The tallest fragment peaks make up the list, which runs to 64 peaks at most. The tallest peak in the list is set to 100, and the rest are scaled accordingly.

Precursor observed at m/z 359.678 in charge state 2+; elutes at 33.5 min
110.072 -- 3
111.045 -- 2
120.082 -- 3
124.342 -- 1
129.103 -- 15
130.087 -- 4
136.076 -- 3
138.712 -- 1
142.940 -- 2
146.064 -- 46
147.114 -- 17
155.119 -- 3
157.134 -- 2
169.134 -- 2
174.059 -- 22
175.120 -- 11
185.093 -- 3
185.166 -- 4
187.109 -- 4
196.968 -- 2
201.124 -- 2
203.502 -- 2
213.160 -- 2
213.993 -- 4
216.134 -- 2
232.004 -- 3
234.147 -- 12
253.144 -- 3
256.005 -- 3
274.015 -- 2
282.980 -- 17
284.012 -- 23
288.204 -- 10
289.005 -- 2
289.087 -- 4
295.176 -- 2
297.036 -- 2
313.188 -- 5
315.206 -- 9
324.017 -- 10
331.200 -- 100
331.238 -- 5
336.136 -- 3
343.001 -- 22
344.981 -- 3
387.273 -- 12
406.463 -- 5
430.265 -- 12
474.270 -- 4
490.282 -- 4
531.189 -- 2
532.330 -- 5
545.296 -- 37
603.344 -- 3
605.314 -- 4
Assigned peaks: 129.103 y_1-H2O, 130.087 y_1-NH3, 146.064 a_1, 147.114 y_1, 174.059 b_1, 185.093 PS internal, 216.134 y_2-H2O, 234.147 y_2, 289.087 b_2, 313.188 y_3-H2O, 331.200 y_3, 430.265 y_4, 545.296 y_5
Plausible peptides:
1. (ac)-MDVPSK (confidence 99%)
PTMs: acetylation on the N-terminus
Theoretical neutral mass: 717.3367 Da
Matched intensity: 57%
Bond coverage: 5 of 5
Source protein: Polycomb group RING finger protein 2 (PCGF2, P35227)
Protein's organism: Homo sapiens
Measured neutral mass: 717.341 Da
Order taken from the database: none

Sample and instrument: Species sampled: Homo sapiens. Enzyme used for proteolysis: trypsin. Fragment ions were generated by HCD.